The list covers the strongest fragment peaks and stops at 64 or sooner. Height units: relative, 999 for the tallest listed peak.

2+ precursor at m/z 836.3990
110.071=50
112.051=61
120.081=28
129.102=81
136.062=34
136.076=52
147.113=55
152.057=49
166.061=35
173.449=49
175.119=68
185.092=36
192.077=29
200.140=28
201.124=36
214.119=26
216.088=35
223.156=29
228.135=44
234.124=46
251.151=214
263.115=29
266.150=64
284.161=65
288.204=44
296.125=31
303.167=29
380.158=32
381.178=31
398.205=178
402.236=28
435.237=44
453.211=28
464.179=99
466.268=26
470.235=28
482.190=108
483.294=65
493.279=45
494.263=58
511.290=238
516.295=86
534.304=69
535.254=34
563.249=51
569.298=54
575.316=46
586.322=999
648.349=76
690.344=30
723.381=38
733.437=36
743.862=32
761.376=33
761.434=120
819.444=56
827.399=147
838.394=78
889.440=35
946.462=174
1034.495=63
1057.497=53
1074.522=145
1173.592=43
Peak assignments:
mz,ion
175.119,y1
288.204,y2
380.158,b4-H2O
482.190,b5-NH3
575.316,y5
690.344,y6
743.862,y14^2
761.376,y7
827.399,prec-H2O^2
889.440,y8
946.462,y9
1057.497,y10-NH3
1074.522,y10
1173.592,y11
Sequence: QGPDTVQGQADASEIR
P(correct): 0.99
Other contenders: -
PTMs: none
Chemical formula: C67H110N22O28
Cleavages seen: 10 of 15
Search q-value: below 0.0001
Observed mass: 1670.783 Da
Stretches of unproven order: Q1-G2, P3-T5, A12-E14

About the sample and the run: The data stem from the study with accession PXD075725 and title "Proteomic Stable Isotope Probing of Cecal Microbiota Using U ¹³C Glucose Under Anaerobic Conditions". Proteomic stable isotope probing was used to identify active members of mouse cecal microbiota that assimilate carbon from glucose. Cecal microbiota were incubated anaerobically in deoxygenated M9 medium with 100% U-13C glucose, and proteins were analysed by metaproteomics to measure 13C incorporation. Proteolytic enzyme: trypsin. The fragmentation method was HCD, and the measurements were made on Orbitrap Fusion Lumos.